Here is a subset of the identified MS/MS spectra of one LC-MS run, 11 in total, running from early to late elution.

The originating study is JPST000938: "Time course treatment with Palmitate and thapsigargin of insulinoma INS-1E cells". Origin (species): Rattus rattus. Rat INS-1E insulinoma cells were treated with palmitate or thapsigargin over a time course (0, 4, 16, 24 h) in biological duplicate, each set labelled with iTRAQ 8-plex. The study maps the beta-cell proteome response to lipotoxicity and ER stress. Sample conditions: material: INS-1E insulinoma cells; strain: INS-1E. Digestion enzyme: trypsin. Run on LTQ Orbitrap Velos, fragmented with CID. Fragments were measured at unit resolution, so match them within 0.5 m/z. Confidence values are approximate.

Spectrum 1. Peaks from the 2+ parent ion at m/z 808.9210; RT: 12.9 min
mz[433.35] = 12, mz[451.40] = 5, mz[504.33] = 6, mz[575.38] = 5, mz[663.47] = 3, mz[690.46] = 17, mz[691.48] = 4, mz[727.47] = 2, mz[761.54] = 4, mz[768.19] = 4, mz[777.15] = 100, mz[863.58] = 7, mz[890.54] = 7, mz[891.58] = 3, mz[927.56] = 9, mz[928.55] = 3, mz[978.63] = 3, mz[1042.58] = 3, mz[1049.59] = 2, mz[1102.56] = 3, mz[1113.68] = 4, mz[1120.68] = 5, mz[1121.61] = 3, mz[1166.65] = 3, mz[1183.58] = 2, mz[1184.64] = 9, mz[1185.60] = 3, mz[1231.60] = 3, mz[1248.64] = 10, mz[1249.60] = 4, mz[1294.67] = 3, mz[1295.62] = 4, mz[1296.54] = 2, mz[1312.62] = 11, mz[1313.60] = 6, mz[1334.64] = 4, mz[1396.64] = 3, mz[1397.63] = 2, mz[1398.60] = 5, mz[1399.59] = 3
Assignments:
m/z 451.40: y1
m/z 727.47: y3
m/z 927.56: y5
m/z 1042.58: y6
m/z 1113.68: y7
m/z 1184.64: y8
m/z 433.35: b1
m/z 504.33: b2
m/z 575.38: b3
m/z 690.46: b4
m/z 761.54: b5
m/z 890.54: b6
m/z 691.48: b4 13C
m/z 891.58: b6 13C
m/z 928.55: y5 13C
m/z 1185.60: y8 13C
Leading candidate: [iTRAQ8plex]-QAADAEM[Oxidation]EK[iTRAQ8plex], 99%
Elemental formula: C53[13C]14H113N17[15N]2O24S
Observed mass: 1615.827 Da

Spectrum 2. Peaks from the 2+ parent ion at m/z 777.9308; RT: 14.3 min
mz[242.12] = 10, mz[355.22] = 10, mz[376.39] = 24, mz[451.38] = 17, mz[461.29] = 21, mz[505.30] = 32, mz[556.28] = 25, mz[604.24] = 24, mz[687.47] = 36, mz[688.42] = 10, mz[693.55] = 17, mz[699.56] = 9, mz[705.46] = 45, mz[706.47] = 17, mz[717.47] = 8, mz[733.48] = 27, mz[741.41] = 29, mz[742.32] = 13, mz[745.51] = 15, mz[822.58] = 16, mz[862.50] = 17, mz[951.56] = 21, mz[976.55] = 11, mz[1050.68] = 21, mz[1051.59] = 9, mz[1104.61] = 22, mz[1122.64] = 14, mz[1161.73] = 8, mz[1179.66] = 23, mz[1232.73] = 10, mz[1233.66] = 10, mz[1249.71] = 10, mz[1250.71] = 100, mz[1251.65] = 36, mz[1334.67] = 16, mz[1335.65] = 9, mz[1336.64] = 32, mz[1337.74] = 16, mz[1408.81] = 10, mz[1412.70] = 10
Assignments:
m/z 451.38: y1
m/z 693.55: y3
m/z 822.58: y4
m/z 951.56: y5
m/z 1050.68: y6
m/z 1179.66: y7
m/z 376.39: b1
m/z 505.30: b2
m/z 733.48: b4
m/z 862.50: b5
m/z 976.55: b6
m/z 1104.61: b7
m/z 1161.73: y7-H2O
m/z 705.46: a4
m/z 1051.59: y6 13C
Leading candidate: [iTRAQ8plex]-AEVEENQK[iTRAQ8plex], 99%
Elemental formula: C52[13C]14H111N17[15N]2O23
Observed mass: 1553.847 Da

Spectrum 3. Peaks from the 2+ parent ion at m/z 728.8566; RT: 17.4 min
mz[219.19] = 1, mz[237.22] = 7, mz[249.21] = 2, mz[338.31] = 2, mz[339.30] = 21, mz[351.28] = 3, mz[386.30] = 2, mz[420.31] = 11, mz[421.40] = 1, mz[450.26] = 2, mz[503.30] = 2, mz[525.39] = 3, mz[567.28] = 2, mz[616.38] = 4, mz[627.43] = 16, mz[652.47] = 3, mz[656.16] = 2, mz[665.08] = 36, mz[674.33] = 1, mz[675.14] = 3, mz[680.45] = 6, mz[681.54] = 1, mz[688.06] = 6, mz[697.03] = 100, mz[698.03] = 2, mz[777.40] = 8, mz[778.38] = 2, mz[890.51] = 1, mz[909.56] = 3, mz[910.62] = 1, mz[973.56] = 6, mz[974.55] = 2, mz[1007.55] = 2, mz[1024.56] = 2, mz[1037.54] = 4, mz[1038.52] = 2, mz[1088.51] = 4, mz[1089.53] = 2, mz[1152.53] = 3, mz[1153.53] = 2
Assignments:
m/z 450.26: y3
m/z 777.40: y6
m/z 1037.54: y8
m/z 420.31: b1
m/z 567.28: b2
m/z 1007.55: b6
m/z 652.47: a3
m/z 421.40: b1 13C
m/z 778.38: y6 13C
m/z 1038.52: y8 13C
Leading candidate: [iTRAQ8plex]-DM[Oxidation]IPTEM[Oxidation]QR, 90%
Elemental formula: C52[13C]7H101N16[15N]O21S2
Observed mass: 1455.699 Da

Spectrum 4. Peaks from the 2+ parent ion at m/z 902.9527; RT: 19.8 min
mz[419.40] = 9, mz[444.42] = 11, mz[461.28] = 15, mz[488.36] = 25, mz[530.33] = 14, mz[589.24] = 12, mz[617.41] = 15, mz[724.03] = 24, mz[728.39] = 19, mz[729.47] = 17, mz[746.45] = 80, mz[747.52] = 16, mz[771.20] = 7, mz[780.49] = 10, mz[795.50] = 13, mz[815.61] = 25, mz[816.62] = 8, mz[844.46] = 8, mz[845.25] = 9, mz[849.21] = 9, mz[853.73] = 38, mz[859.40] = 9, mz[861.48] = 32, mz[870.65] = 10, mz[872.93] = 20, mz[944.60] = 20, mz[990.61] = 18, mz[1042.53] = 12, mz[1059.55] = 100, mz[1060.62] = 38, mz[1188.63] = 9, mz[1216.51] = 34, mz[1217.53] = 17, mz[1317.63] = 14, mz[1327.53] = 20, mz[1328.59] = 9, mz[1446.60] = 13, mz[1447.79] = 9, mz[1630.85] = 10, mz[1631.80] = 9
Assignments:
m/z 488.36: y4
m/z 617.41: y5
m/z 746.45: y6
m/z 861.48: y7
m/z 990.61: y8
m/z 1216.51: y10
m/z 461.28: b1
m/z 589.24: b2
m/z 815.61: b4
m/z 944.60: b5
m/z 1059.55: b6
m/z 530.33: b6 2+
m/z 1188.63: b7
m/z 1317.63: b8
m/z 1446.60: b9
m/z 724.03: b9 2+
m/z 780.49: b10 2+
m/z 1630.85: b11
m/z 728.39: y6-H2O
m/z 844.46: y7-NH3
m/z 1042.53: b6-NH3
m/z 771.20: b10-H2O 2+
m/z 747.52: y6 13C
m/z 816.62: b4 13C
m/z 1060.62: b6 13C
m/z 1217.53: y10 13C
m/z 1447.79: b9 13C
m/z 1631.80: b11 13C
Leading candidate: [iTRAQ8plex]-RQPEEDEEELAR, 99%
Elemental formula: C67[13C]7H121N22[15N]O29
Observed mass: 1803.891 Da

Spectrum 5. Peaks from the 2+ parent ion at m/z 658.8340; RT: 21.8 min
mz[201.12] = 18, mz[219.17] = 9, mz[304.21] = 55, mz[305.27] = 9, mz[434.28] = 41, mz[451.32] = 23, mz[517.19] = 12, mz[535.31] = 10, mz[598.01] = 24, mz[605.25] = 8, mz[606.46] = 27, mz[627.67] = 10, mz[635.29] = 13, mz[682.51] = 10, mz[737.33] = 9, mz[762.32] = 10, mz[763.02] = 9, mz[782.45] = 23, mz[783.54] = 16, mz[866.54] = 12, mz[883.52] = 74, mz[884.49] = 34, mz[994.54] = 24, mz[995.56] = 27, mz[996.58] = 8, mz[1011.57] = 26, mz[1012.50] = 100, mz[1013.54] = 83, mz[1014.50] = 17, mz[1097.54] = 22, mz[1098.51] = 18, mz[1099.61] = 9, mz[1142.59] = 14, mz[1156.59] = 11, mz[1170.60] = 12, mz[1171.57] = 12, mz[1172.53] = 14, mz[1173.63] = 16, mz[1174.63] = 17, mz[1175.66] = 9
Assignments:
m/z 304.21: y2
m/z 635.29: y5
m/z 782.45: y6
m/z 883.52: y7
m/z 434.28: b1
m/z 535.31: b2
m/z 682.51: b3
m/z 1142.59: b7
m/z 866.54: b5-H2O
m/z 995.56: b6-H2O
m/z 517.19: y4-NH3 or b2-H2O
m/z 996.58: b6-H2O 13C
Leading candidate: [iTRAQ8plex]-ETFTTEER, 99%
Elemental formula: C49[13C]7H89N14[15N]O21
Observed mass: 1315.653 Da

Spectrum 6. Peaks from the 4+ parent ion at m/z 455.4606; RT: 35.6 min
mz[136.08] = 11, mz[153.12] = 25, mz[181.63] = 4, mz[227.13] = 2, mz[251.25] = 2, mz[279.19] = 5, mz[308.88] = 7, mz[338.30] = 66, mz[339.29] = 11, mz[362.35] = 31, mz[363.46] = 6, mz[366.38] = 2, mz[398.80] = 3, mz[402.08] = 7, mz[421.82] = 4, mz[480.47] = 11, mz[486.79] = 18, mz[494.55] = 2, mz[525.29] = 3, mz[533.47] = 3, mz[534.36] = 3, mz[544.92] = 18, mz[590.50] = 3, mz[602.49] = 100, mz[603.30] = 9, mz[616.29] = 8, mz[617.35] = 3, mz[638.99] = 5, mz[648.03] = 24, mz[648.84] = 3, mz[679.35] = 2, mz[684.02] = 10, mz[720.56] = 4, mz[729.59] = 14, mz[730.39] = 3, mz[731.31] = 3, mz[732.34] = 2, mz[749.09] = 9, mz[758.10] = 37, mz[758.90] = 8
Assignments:
m/z 338.30: y2
m/z 616.29: y4
m/z 308.88: y4 2+
m/z 731.31: y5
m/z 366.38: y5 2+
m/z 590.50: y8 2+
m/z 648.03: y9 2+
m/z 729.59: y10 2+
m/z 486.79: y10 3+
m/z 362.35: b1
m/z 525.29: b2
m/z 398.80: b4 2+
m/z 480.47: b5 2+
m/z 544.92: b6 2+
m/z 602.49: b7 2+
m/z 684.02: b8 2+
m/z 136.08: Imm-Y
m/z 363.46: b1 13C
m/z 617.35: y4 13C
m/z 732.34: y5 13C
Leading candidate: [iTRAQ8plex]-GYDRYEDYDYR, 99%
Elemental formula: C74[13C]7H111N20[15N]O27
Observed mass: 1817.813 Da

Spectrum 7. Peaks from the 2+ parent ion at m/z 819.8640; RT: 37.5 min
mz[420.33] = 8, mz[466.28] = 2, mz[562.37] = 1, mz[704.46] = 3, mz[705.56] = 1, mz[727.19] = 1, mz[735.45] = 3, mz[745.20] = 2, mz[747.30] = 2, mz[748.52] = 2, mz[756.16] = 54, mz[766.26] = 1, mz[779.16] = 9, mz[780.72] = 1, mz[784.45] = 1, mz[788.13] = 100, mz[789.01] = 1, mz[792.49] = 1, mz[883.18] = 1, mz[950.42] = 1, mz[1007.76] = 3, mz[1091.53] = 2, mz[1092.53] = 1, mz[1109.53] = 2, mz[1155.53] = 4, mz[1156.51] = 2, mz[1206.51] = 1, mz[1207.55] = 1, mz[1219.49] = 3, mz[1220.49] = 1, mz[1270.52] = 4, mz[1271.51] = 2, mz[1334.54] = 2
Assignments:
m/z 466.28: y4
m/z 1219.49: y10
m/z 420.33: b1
m/z 1155.53: b7-H2O
m/z 1156.51: b7-H2O 13C
m/z 1220.49: y10 13C
Leading candidate: [iTRAQ8plex]-DC[Carbamidomethyl]M[Oxidation]LGM[Oxidation]EFSGR, 90%
Elemental formula: C59[13C]7H107N18[15N]O23S3
Observed mass: 1637.713 Da

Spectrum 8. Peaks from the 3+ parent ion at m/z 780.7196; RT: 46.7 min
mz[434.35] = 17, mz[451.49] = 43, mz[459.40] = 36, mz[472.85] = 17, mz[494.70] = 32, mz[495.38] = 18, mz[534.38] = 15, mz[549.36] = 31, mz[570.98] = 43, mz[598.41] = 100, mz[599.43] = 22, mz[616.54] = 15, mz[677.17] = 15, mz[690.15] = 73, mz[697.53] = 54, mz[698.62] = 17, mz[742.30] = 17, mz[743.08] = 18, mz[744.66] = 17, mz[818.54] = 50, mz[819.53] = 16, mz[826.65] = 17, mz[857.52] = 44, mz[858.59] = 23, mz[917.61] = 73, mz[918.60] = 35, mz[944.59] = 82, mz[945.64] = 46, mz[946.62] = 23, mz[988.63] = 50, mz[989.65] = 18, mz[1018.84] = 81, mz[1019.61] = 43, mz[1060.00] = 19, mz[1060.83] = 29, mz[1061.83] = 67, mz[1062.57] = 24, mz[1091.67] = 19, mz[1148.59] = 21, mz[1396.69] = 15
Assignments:
m/z 451.49: y1
m/z 598.41: y2
m/z 697.53: y3
m/z 857.52: y4
m/z 944.59: y5
m/z 472.85: y5 2+
m/z 1091.67: y6
m/z 677.17: y8 2+
m/z 434.35: b1
m/z 549.36: b2
m/z 818.54: b5
m/z 917.61: b6
m/z 988.63: b7
m/z 494.70: b7 2+
m/z 1148.59: b8
m/z 1396.69: b10
m/z 742.30: b11 2+
m/z 616.54: b9-H2O 2+
m/z 690.15: b10-H2O 2+
m/z 599.43: y2 13C
m/z 698.62: y3 13C
m/z 819.53: b5 13C
m/z 858.59: y4 13C
m/z 918.60: b6 13C
m/z 989.65: b7 13C
Leading candidate: [iTRAQ8plex]-EDPTAVAC[Carbamidomethyl]TFSC[Carbamidomethyl]VM[Oxidation]K[iTRAQ8plex], 99%
Elemental formula: C85[13C]14H162N24[15N]2O32S3
Observed mass: 2339.137 Da

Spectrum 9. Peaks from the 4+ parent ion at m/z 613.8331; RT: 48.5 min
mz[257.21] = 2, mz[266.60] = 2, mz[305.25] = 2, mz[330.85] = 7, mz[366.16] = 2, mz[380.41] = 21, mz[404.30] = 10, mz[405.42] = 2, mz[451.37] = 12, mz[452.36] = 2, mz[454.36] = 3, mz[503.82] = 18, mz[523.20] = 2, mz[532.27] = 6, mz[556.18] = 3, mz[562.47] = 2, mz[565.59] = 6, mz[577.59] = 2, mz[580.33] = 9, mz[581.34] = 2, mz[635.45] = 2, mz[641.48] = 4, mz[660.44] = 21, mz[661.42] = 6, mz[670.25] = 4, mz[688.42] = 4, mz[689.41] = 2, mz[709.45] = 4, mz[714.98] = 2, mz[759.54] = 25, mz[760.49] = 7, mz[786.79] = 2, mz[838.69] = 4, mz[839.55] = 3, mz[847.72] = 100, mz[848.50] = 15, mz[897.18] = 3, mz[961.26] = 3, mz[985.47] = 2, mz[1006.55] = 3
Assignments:
m/z 451.37: y1
m/z 580.33: y2
m/z 709.45: y3
m/z 1006.55: y6
m/z 503.82: y6 2+
m/z 577.59: y7 2+
m/z 847.72: y12 2+
m/z 897.18: y13 2+
m/z 961.26: y14 2+
m/z 404.30: b1
m/z 532.27: b2
m/z 660.44: b3
m/z 759.54: b4
m/z 380.41: b4 2+
m/z 641.48: b9-H2O 2+
m/z 714.98: b10-H2O 2+
m/z 405.42: b1 13C
m/z 452.36: y1 13C
m/z 581.34: y2 13C
m/z 661.42: b3 13C
m/z 760.49: b4 13C
Leading candidate: [iTRAQ8plex]-VQQVPENISFPAEEEK[iTRAQ8plex], 99%
Elemental formula: C95[13C]14H174N26[15N]2O35
Observed mass: 2451.303 Da

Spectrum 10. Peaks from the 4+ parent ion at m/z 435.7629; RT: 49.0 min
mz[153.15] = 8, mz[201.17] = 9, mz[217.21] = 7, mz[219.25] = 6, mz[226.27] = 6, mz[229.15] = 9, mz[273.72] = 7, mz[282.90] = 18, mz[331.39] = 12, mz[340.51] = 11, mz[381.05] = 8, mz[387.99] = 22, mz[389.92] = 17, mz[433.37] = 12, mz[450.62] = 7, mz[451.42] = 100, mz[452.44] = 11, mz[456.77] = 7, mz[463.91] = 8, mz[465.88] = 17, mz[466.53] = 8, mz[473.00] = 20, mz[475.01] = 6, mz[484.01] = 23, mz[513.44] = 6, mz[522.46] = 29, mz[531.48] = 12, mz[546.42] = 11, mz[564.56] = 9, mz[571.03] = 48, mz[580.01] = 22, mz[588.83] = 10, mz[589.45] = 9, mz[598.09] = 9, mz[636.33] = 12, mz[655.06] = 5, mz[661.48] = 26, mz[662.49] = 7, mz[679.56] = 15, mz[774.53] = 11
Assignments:
m/z 451.42: y1
m/z 226.27: y1 2+
m/z 564.56: y2
m/z 282.90: y2 2+
m/z 679.56: y3
m/z 340.51: y3 2+
m/z 389.92: y4 2+
m/z 484.01: y6 2+
m/z 598.09: y8 2+
m/z 433.37: b1
m/z 546.42: b2
m/z 661.48: b3
m/z 774.53: b4
m/z 387.99: b4 2+
m/z 475.01: y6-H2O 2+
m/z 473.00: b6-H2O 2+
m/z 522.46: b7-H2O 2+
m/z 580.01: b8-H2O 2+
m/z 531.48: b7 2+ or y7-H2O 2+
m/z 588.83: b8 2+ or y8-H2O 2+
m/z 452.44: y1 13C
Leading candidate: [iTRAQ8plex]-QIDLSTVDLK[iTRAQ8plex], 99%
Elemental formula: C63[13C]14H134N18[15N]2O24
Observed mass: 1739.022 Da

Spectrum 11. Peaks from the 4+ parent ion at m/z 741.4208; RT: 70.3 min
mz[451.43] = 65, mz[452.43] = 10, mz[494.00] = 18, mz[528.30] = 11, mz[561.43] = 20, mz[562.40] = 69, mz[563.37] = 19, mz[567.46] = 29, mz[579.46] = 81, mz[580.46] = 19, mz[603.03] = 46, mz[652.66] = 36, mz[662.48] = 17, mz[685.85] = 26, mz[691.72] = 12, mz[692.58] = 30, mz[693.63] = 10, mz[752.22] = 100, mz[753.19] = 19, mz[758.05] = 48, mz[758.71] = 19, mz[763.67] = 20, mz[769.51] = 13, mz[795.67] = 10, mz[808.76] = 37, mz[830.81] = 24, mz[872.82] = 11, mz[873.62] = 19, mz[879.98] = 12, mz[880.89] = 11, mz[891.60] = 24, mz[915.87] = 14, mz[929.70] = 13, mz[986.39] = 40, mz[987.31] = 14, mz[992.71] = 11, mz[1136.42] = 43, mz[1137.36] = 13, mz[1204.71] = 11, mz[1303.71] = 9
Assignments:
m/z 451.43: y1
m/z 579.46: y2
m/z 692.58: y3
m/z 763.67: y4
m/z 992.71: y6
m/z 830.81: y12 2+
m/z 879.98: y13 2+
m/z 915.87: y14 2+
m/z 662.48: b3
m/z 567.46: b8 2+
m/z 1204.71: b9
m/z 603.03: b9 2+
m/z 1303.71: b10
m/z 652.66: b10 2+
m/z 752.22: b12 2+
m/z 808.76: b13 2+
m/z 872.82: b14 2+
m/z 929.70: b15 2+
m/z 986.39: b16 2+
m/z 1136.42: b19 2+
m/z 561.43: y2-H2O
m/z 562.40: y2-NH3
m/z 873.62: y5-H2O or b6-H2O
m/z 891.60: b6 or y5
m/z 452.43: y1 13C
m/z 580.46: y2 13C
m/z 693.63: y3 13C
Leading candidate: [iTRAQ8plex]-EEVAGTLEAVQAIQNITQALQK[iTRAQ8plex], 99%
Elemental formula: C115[13C]14H220N34[15N]2O42
Observed mass: 2961.654 Da